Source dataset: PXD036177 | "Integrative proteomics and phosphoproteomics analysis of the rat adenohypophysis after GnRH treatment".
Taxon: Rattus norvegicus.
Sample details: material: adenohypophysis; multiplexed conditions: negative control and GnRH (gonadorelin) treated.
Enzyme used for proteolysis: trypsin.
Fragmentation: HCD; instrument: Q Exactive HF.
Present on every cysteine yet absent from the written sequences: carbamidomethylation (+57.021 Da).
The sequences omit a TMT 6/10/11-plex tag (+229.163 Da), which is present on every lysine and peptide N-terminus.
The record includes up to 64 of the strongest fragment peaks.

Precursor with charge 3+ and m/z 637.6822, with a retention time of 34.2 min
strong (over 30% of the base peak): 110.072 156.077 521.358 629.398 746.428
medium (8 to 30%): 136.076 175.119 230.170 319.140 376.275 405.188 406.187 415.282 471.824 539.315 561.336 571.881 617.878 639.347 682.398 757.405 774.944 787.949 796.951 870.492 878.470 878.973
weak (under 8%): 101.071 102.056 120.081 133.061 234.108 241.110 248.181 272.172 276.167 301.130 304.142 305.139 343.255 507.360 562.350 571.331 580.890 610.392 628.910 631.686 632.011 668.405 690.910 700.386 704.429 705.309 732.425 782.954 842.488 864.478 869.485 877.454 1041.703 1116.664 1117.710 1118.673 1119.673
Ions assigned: 156.077 = y1; 319.140 = y2; 343.255 = b1; 561.336 = b5²⁺; 617.878 = b6²⁺; 682.398 = b7²⁺; 746.428 = b8²⁺; 796.951 = b9²⁺; 301.130 = y2-H2O; 787.949 = b9-H2O²⁺; 869.485 = b10-H2O²⁺; 632.011 = prec-NH3³⁺; 101.071 = imm. Q; 102.056 = imm. E; 110.072 = imm. H; 136.076 = imm. Y; 230.170 = whole tag
Shortlist:
1. LYKEELEQTYH: 0.99
Mods: only the fixed ones; Chemical formula: C82[13C]8H137N17[15N]2O26; Theoretical neutral mass: 1910.0191 Da; Backbone bonds with an ion: 7 of 10; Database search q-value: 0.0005; Measured neutral mass: 1910.025 Da; Stretches of unproven order: Y2-E5